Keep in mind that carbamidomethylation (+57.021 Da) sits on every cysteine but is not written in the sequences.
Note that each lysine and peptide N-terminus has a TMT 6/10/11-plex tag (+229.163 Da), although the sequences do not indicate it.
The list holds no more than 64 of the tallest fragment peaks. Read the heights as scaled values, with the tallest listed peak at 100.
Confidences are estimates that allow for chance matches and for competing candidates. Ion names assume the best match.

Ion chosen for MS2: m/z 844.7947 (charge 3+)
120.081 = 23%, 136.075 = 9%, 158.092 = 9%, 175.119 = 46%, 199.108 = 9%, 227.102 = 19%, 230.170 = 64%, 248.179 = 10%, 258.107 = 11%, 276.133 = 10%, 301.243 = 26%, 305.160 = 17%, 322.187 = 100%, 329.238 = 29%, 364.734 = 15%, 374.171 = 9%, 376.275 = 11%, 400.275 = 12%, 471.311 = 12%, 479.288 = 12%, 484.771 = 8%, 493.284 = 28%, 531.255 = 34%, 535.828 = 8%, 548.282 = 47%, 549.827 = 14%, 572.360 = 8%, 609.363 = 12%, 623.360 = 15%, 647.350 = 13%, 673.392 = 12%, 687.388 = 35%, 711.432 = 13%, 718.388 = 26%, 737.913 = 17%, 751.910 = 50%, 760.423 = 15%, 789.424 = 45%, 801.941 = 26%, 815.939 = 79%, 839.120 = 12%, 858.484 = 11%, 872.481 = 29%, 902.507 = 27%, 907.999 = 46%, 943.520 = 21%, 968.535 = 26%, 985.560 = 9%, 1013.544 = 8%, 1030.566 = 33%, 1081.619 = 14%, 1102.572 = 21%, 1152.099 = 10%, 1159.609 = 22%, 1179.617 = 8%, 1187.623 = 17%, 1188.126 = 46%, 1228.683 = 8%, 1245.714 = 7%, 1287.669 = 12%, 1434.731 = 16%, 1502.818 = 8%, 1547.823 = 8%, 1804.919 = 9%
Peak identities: 175.119 is y1 +R, 322.187 is y2 +F, 548.282 is y4 +PE, 647.350 is y5 +V, 718.388 is y6 +A, 789.424 is y7 +A, 902.507 is y8 +L, 1030.566 is y9 +Q, 1159.609 is y10 +E, 1287.669 is y11 +Q, 1434.731 is y12 +F, 1547.823 is y13 +I, 1804.919 is y15 +QE, 1102.572 is y19 2+, 329.238 is b1 +V, 400.275 is b2 +A, 471.311 is b3 +A, 572.360 is b4 +T, 364.734 is b5 2+ +R, 985.560 is b7 +QE, 493.284 is b7 2+, 549.827 is b8 2+ +I, 1245.714 is b9 +F, 623.360 is b9 2+, 687.388 is b10 2+ +Q, 1502.818 is b11 +E, 751.910 is b11 2+, 815.939 is b12 2+ +Q, 872.481 is b13 2+ +L, 907.999 is b14 2+ +A, 943.520 is b15 2+ +A, 158.092 is y1-NH3, 305.160 is y2-NH3, 531.255 is y4-NH3, 1013.544 is y9-NH3, 711.432 is b5-NH3, 968.535 is b7-NH3, 484.771 is b7-NH3 2+, 1081.619 is b8-NH3, 1228.683 is b9-NH3, 301.243 is a1, 839.120 is prec-NH3 3+, 199.108 is int. PE-CO, 227.102 is int. PE, 258.107 is int. QE, 276.133 is int. FQ, 374.171 is int. PEF, 120.081 is imm(F), 230.170 is intact tag
Interpretation: VAATRQEIFQEQLAAVPEFR (99%)
PTMs: only the fixed ones
Elemental formula: C111[13C]4H183N30[15N]O33
Error: -3.0 ppm
Intensity explained: 84%
From protein: Coatomer subunit gamma-1 (COPG1, Q9Y678)
Protein positions: 605-624
Taxon: Homo sapiens
Residues the ladder does not order: Q6-E7, P17-E18

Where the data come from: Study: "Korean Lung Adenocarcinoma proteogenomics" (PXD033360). Species of origin: Homo sapiens. Proteolysis: trypsin. Instrument used: Q Exactive. Fragmentation used: HCD.